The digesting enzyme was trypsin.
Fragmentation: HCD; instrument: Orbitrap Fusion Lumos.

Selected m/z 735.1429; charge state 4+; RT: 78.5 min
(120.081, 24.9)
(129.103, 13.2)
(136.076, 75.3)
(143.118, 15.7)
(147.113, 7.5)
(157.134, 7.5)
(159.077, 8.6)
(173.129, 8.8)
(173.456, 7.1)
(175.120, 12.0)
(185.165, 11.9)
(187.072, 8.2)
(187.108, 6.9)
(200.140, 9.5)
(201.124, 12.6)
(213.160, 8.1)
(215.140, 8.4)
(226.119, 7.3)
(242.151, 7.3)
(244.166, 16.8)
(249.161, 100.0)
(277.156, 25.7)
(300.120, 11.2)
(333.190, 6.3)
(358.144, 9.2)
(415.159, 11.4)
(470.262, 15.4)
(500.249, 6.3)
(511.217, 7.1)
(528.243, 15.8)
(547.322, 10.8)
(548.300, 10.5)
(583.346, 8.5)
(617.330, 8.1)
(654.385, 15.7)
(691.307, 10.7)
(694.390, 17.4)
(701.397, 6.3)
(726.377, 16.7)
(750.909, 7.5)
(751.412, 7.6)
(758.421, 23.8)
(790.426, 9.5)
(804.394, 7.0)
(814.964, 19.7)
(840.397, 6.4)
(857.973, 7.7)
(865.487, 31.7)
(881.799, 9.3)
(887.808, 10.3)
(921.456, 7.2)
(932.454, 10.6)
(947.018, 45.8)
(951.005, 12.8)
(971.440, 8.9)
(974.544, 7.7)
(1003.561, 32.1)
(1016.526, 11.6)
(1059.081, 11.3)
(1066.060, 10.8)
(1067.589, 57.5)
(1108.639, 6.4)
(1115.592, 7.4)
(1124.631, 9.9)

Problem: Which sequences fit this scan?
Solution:
* YIADNNIQLYTINAIDKAIEIGMGKR - 0.99

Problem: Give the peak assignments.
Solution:
mz,ion
175.12,y(1)
548.30,y(5)
790.43,y(7)
974.54,y(9)
701.40,y(13) 2+
758.42,y(14) 2+
814.96,y(15) 2+
865.49,y(16) 2+
947.02,y(17) 2+
1003.56,y(18) 2+
1067.59,y(19) 2+
887.81,y(24) 3+
277.16,b(2)
691.31,b(6)
804.39,b(7)
932.45,b(8)
1059.08,y(19)-NH3 2+
1066.06,b(19)-NH3 2+
249.16,a(2)
159.08,int(AD-CO)
187.07,int(AD)
200.14,int(KA)
215.14,int(TI)
242.15,int(IQ)
415.16,int(ADNN)
136.08,Y immonium

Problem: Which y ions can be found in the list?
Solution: y1, y5, y7, y9, y13, y14, y15, y16, y17, y18, y19 and y24.